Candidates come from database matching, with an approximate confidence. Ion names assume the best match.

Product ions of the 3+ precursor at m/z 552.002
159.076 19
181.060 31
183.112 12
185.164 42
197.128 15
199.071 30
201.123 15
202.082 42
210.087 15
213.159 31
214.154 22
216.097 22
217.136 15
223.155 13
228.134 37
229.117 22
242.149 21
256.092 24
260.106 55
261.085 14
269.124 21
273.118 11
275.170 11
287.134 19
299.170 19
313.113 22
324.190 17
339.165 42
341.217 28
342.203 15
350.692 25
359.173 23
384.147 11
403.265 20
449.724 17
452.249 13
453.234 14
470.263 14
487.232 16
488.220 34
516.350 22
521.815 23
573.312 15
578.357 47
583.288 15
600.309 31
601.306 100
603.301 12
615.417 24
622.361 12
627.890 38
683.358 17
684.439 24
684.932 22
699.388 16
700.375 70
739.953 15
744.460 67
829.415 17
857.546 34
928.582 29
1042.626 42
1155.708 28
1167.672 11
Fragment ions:
m/z 744.46: y6
m/z 578.36: y10^2+
m/z 1042.63: y9
m/z 627.89: y11^2+
m/z 857.55: y7
m/z 928.58: y8
m/z 341.22: QLV internal
m/z 1155.71: y10
m/z 684.44: y12^2+
m/z 615.42: y5
m/z 521.82: y9^2+
m/z 516.35: y4
m/z 269.12: b3-H2O
m/z 403.27: y3
m/z 287.13: b3
m/z 299.17: LNA internal
m/z 159.08: b2
m/z 324.19: IEV-H2O internal
m/z 739.95: y13-NH3^2+
m/z 342.20: IEV internal
m/z 275.17: y2
Call: ASQLVLNAIEVLKQK 0.99
Calculated monoisotopic mass: 1652.9825 Da
Backbone bonds with an ion: 12 of 14
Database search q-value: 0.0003
Precursor neutral mass: 1652.984 Da
Stretches of unproven order: A1-S2, Q14-K15

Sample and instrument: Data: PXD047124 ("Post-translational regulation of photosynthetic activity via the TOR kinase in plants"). organism=Nicotiana benthamiana. Experimental condition: material: leaf; treatment: vehicle (DMSO). Digest: trypsin. The instrument in this experiment was Q Exactive; ions were fragmented by HCD.